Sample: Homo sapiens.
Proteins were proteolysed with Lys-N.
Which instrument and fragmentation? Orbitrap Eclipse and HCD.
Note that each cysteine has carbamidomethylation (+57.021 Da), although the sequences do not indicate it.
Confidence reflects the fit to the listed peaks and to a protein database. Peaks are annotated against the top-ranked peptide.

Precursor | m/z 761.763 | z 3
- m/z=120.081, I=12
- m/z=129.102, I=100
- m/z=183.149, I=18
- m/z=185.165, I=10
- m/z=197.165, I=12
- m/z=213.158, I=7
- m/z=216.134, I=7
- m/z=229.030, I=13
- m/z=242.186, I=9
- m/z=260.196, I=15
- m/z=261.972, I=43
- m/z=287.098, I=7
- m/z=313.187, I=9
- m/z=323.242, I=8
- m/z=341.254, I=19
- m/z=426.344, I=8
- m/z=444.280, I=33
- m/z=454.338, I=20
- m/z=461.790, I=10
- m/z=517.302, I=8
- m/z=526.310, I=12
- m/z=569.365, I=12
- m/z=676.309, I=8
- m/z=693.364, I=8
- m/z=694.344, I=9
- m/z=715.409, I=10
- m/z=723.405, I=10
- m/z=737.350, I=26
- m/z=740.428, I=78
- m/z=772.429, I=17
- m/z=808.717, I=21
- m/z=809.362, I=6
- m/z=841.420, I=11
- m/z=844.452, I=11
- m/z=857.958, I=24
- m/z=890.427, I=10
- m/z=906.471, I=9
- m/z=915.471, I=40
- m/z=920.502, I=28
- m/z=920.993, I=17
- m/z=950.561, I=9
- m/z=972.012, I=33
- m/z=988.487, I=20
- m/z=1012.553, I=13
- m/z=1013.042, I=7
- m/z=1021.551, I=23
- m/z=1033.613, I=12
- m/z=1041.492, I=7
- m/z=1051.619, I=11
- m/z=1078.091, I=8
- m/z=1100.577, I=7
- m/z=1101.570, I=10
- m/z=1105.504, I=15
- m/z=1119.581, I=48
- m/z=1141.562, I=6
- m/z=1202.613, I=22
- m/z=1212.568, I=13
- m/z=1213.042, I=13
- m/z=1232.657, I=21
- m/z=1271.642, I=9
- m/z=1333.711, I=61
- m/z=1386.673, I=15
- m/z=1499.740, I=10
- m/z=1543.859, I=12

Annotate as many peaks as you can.
260.196 y2 | 444.280 y4 | 715.409 y6 | 844.452 y7 | 1119.581 y9 | 1232.657 y10 | 1333.711 y11 | 1543.859 y13 | 772.429 y13(2+) | 857.958 y15(2+) | 915.471 y16(2+) | 972.012 y17(2+) | 1021.551 y18(2+) | 1078.091 y19(2+) | 242.186 b2 | 341.254 b3 | 454.338 b4 | 569.365 b5 | 740.428 b7 | 950.561 b9 | 1051.619 b10 | 526.310 b10(2+) | 920.502 b16(2+) | 1101.570 y9-H2O | 906.471 y16-H2O(2+) | 1013.042 y18-NH3(2+) | 323.242 b3-H2O | 723.405 b7-NH3 | 1033.613 b10-H2O | 517.302 b10-H2O(2+) | 426.344 a4 | 185.165 internal-LV-CO | 213.158 internal-LV | 216.134 internal-SK | 287.098 internal-N[Deamidated]GN | 313.187 internal-PSK | 120.081 imm. F

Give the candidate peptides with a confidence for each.
KLVIN[Deamidated]GNPITIFQERDPSKI (0.99)

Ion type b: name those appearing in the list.
b2, b3, b4, b5, b7, b9, b10 and b16.

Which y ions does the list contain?
y2, y4, y6, y7, y9, y10, y11, y13, y15, y16, y17, y18 and y19.